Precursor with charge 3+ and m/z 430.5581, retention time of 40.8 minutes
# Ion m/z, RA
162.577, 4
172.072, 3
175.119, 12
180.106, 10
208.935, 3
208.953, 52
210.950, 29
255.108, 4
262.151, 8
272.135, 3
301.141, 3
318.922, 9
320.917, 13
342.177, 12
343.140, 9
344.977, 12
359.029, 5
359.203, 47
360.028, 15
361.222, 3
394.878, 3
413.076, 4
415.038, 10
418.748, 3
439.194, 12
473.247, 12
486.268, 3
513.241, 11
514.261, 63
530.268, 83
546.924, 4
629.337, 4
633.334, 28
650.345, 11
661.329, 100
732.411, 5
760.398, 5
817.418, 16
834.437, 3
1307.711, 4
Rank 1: DRLEFVGNPSR, 0.99
Molecular formula: C55H88N18O18; Calculated monoisotopic mass: 1288.6524 Da; Precursor mass error: +0.1 ppm; Matched intensity: 66%; Bonds covered: 8 of 10; Precursor neutral mass: 1288.652 Da; Stretches of unproven order: D1-R2, L3-E4
Annotated peaks: 175.119 [y1], 262.151 [y2], 359.203 [y3], 180.106 [y3++], 473.247 [y4], 530.268 [y5], 629.337 [y6], 272.135 [b2], 514.261 [b4], 661.329 [b5], 760.398 [b6], 817.418 [b7], 342.177 [y3-NH3], 513.241 [y5-NH3], 255.108 [b2-NH3], 486.268 [a4], 633.334 [a5], 172.072 [int GN]

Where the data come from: The specimen is from Carassius carassius. Experimental condition: material: brain; extract: phosphopeptides (TiO2 enrichment). The enzyme used for digestion was trypsin. Analysis was carried out on Q Exactive.